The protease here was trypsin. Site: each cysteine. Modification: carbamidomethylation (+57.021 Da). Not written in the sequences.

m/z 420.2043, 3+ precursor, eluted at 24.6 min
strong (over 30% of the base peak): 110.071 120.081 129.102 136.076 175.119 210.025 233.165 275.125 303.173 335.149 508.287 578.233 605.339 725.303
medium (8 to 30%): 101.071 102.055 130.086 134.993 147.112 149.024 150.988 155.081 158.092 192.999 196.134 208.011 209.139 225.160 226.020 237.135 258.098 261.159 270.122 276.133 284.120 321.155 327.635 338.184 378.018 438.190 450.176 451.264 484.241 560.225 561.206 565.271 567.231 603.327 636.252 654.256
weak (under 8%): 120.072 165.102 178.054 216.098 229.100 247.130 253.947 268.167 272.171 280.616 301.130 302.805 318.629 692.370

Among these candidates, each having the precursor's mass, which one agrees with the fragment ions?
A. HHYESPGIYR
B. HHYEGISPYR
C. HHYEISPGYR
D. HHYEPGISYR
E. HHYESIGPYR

The peptide is HHYESPGIYR (A). How many b and y ions does each candidate match? 13 for A, 7 for B, 7 for C, 7 for D and 11 for E.

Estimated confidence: 0.99
Peak assignments: imm E at 102.055 | imm H at 110.071 | imm Y at 136.076 | y1-NH3 at 158.092 | y1 at 175.119 | a2 at 247.130 | internal-PGI at 268.167 | b2 at 275.125 | b4²⁺ at 284.120 | y5²⁺ at 303.173 | b5-H2O²⁺ at 318.629 | y2-NH3 at 321.155 | b5²⁺ at 327.635 | y2 at 338.184 | b3 at 438.190 | y3 at 451.264 | y4 at 508.287 | b4 at 567.231 | y5 at 605.339 | b5-H2O at 636.252 | b5 at 654.256 | y6 at 692.370